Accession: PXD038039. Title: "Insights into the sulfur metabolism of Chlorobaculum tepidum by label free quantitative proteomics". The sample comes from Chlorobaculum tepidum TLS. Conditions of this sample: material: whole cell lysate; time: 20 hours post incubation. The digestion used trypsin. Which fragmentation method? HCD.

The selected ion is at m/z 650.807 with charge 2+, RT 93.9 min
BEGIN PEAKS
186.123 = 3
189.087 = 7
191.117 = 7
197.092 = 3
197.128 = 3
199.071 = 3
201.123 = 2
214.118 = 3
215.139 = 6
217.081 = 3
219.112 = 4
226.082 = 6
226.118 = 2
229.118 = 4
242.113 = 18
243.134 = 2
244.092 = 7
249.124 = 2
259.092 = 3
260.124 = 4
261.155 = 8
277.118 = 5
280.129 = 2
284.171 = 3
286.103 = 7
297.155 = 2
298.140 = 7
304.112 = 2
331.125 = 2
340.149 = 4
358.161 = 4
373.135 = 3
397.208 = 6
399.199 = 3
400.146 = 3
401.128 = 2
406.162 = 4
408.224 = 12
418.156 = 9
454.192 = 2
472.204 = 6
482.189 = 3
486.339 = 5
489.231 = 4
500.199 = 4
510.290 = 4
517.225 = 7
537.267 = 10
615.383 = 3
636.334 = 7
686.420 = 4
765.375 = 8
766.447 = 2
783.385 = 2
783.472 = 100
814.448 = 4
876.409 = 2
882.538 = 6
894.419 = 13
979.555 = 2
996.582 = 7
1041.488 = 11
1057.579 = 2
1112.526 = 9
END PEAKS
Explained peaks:
b2	189.087
b3-H2O	242.113
b3	260.124
y2	261.155
internal EEV-H2O	340.149
internal EEV	358.161
internal FEE	406.162
y3	408.224
y4	537.267
y5	636.334
y6	765.375
y7-H2O	876.409
y7	894.419
y8	1041.488
y9	1112.526
What it could be:
1. STAFEEVEFNK | very strong
Molecular formula: C58H85N13O21
Intensity explained: 30%
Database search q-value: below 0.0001
Order not shown by the fragments: S1-T2, N10-K11
Probable second peptide in the scan: SSENVPAEVLVR (2+), giving b3 304.112, b4 418.156, y4 486.339, b5 517.225, y5 615.383, y6 686.420, y7 783.472, y8 882.538, y9 996.582